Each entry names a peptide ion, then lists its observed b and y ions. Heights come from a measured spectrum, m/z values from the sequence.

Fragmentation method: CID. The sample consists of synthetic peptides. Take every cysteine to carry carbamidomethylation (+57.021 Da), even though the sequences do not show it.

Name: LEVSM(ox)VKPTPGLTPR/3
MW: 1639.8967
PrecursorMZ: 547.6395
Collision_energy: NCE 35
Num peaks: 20
243.134 18 b2
320.692 11 y6^2
342.202 3 b3
373.219 2 y3
419.743 6 y8^2
483.790 5 y9^2
486.303 1 y4
501.270 2 b9^2
533.324 7 y10^2
543.325 2 y5
576.270 2 b5
606.842 4 y11^2
640.378 11 y6
650.358 31 y12^2
675.338 6 b6
699.892 100 y13^2
764.414 10 y14^2
803.433 3 b7
838.478 4 y8
1001.534 5 b9

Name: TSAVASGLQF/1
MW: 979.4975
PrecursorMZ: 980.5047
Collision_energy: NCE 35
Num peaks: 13
294.145 5 y2
359.193 3 b4
407.229 2 y3
430.230 7 b5
464.250 3 y4
517.262 8 b6
551.282 31 y5
574.283 10 b7
622.320 39 y6
687.367 81 b8
721.388 13 y7
792.425 9 y8
815.426 100 b9

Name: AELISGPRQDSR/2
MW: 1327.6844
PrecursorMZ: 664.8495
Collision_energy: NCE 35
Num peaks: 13
201.087 2 b2
262.151 46 y2
314.171 5 b3
408.210 1 y7^2
451.726 1 y8^2
505.237 1 y4
508.268 1 y9^2
564.810 40 y10^2
629.331 1 y11^2
824.462 2 b8
902.444 2 y8
1067.548 100 b10
1154.580 2 b11

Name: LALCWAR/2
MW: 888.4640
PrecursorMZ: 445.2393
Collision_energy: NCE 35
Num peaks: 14
175.119 9 y1
185.128 36 b2
246.156 7 y2
296.637 3 y4^2
298.213 15 b3
353.179 81 y5^2
388.697 12 y6^2
432.235 24 y3
458.243 6 b4
592.266 46 y4
644.323 15 b5
705.350 100 y5
715.360 6 b6
776.387 14 y6

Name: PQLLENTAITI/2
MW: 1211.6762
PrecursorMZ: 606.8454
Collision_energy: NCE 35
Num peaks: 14
226.119 3 b2
233.150 43 y2
346.234 10 y3
417.271 5 y4
452.287 10 b4
518.318 11 y5
581.329 8 b5
632.361 5 y6
695.372 16 b6
761.404 7 y7
796.420 10 b7
867.457 20 b8
980.541 100 b9
1081.589 8 b10

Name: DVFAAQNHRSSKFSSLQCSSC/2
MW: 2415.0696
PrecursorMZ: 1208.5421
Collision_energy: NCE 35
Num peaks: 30
362.171 3 b3
433.208 6 b4
504.245 5 b5
513.143 10 y4
607.289 2 b11^2
632.304 3 b6
641.202 9 y5
746.347 3 b7
754.286 6 y6
767.343 2 y13^2
788.387 3 b14^2
831.903 2 b15^2
835.872 2 y14^2
841.318 8 y7
883.406 11 b8
888.445 9 b16^2
892.894 6 y15^2
928.350 10 y8
952.474 21 b17^2
956.923 3 y16^2
992.442 19 y17^2
1027.960 24 y18^2
1032.489 24 b18^2
1039.507 27 b9
1075.418 23 y9
1101.494 100 y19^2
1119.521 41 b20^2
1126.539 10 b10
1151.029 96 y20^2
1213.571 5 b11

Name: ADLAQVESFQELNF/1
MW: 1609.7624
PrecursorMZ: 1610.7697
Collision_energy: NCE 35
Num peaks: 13
598.320 11 b6
727.362 37 b7
797.383 26 y6
814.394 47 b8
884.415 16 y7
961.463 63 b9
1013.457 11 y8
1089.521 53 b10
1112.526 21 y9
1218.564 89 b11
1240.584 21 y10
1331.648 100 b12
1445.691 58 b13

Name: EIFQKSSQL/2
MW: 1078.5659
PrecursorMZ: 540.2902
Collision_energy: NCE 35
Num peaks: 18
243.134 34 b2
260.160 14 y2
345.693 9 y6^2
347.193 8 y3
390.202 7 b3
410.714 23 b7^2
419.227 100 y7^2
434.225 26 y4
474.743 40 b8^2
475.769 11 y8^2
518.261 10 b4
562.320 77 y5
646.356 9 b5
690.378 36 y6
733.388 5 b6
820.420 11 b7
837.446 89 y7
948.479 9 b8

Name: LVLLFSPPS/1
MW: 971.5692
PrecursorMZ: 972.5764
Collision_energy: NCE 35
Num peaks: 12
300.155 52 y3
326.244 6 b3
387.187 18 y4
439.328 3 b4
534.256 7 y5
586.396 23 b5
647.340 13 y6
673.428 100 b6
760.424 9 y7
770.481 24 b7
859.492 2 y8
867.534 2 b8

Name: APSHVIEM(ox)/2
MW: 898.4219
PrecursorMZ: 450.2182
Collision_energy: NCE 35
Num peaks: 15
166.053 44 y1
169.097 2 b2
295.096 38 y2
366.173 2 y6^2
367.695 7 b7^2
393.188 9 b4
408.180 23 y3
414.700 38 y7^2
492.257 29 b5
507.248 6 y4
605.341 100 b6
644.307 2 y5
731.339 9 y6
734.383 91 b7
828.392 2 y7